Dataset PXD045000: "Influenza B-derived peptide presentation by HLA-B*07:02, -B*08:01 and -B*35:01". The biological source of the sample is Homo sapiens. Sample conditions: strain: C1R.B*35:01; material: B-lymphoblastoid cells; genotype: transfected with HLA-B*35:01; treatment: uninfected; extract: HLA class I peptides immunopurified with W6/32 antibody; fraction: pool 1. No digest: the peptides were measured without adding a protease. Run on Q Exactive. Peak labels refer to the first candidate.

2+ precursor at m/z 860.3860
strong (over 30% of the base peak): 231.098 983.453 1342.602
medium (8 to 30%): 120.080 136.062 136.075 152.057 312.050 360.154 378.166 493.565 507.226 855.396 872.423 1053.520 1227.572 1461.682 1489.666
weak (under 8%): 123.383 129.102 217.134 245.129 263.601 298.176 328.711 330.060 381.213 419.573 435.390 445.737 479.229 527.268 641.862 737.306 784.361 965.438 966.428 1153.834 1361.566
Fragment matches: y2 +PD 231.098; y3 +F 378.166; y6 +PFD 737.306; y12 1361.566; b8 784.361; b9 +A 855.396; b10 +Q 983.453; b12 +PF 1227.572; b13 +D 1342.602; b14 +F 1489.666; y3-H2O 360.154; b10-H2O 965.438; b10-NH3 966.428; a14 1461.682; PF-CO internal 217.134; PF internal 245.129; PFDF internal 507.226; F immonium 120.080
Likeliest peptide: GSTISNSHAQPFDFPD
Confidence: 90%
PTMs: none
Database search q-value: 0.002
Neutral mass: 1718.757 Da
Order not shown by the fragments: G1-I4, S5-H8, P11-F12, P15-D16